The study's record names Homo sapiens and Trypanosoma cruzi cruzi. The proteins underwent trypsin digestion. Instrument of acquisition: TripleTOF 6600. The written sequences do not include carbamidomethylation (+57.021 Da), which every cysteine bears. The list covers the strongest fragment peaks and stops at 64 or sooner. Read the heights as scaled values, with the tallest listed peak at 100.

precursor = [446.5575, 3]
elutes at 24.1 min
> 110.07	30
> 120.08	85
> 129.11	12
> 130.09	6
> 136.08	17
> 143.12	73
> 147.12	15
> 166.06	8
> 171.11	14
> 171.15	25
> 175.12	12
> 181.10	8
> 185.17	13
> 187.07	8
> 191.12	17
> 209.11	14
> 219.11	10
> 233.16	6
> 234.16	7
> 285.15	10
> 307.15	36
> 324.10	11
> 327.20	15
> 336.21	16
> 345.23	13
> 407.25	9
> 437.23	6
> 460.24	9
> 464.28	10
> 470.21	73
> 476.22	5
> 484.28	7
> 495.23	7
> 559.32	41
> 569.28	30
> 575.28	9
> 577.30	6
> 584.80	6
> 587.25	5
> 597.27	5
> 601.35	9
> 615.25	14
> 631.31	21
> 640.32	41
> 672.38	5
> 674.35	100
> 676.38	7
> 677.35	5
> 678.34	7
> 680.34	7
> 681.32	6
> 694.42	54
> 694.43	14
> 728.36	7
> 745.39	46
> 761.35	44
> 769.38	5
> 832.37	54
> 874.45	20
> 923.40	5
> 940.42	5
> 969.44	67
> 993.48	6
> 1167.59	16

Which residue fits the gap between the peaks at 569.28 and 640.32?
The step is 71.04; alanine (A) has residue mass 71.04 and matches it.

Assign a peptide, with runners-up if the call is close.
LVNANGEAVYCK
Confidence: very high

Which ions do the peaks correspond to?
147.12: y1
307.15: y2
470.21: y3
569.28: y4
285.15: y4(2+)
640.32: y5
940.42: y8
327.20: b3
769.38: b8
130.09: y1-17
923.40: y8-17
680.34: b7-18
681.32: b7-17
185.17: a2
136.08: Y immonium

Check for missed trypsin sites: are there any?
There are none.